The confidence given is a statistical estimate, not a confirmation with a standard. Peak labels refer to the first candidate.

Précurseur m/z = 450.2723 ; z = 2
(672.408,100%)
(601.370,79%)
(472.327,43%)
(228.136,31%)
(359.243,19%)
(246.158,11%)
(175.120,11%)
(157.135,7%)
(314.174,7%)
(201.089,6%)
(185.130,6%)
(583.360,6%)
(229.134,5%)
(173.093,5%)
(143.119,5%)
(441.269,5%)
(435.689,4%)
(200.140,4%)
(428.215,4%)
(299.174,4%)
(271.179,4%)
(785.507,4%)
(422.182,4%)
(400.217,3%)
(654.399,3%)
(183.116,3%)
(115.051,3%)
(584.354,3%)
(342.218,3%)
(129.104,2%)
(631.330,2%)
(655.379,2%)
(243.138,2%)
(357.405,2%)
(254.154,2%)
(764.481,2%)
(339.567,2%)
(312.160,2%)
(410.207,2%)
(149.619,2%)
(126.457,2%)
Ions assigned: y1 175.120 | y2 246.158 | y3 359.243 | y4 472.327 | y5 601.370 | y6 672.408 | b2 115.051 | b3 228.136 | b4 299.174 | b5 428.215 | y2-17 229.134 | y3-17 342.218 | y5-18 583.360 | y6-18 654.399 | y6-17 655.379 | b5-18 410.207 | a3 200.140 | a4 271.179 | precursor-18^2+ 441.269 | int LA-28 157.135 | int AE-28 173.093 | int LA 185.130 | int AE 201.089 | int LAE 314.174
Candidate: GGLAELIAR - 0.99
Modifications: none
Molecular formula: C39H70N12O12
Mass error: +7.1 ppm
Backbone bonds with an ion: 7 of 8
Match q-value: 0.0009
From protein: Type III pantothenate kinase (coaX, A0A1M6JX74)
Location: 221-229
Neutral mass: 898.530 Da
Specificity: one end was not made by the enzyme
Residues whose order the peaks leave open: none

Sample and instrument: Sampled organism(s): Desulfofundulus sp. TPOSR. The sample: strain: TPOSR (DSM 110707); genome: GCF_011393055.1; material: cells; treatment: methanol (20 mM) as electron donor; time: mid-exponential phase. The proteins had been digested by trypsin. Instrument and fragmentation method: Orbitrap Exploris 480, HCD.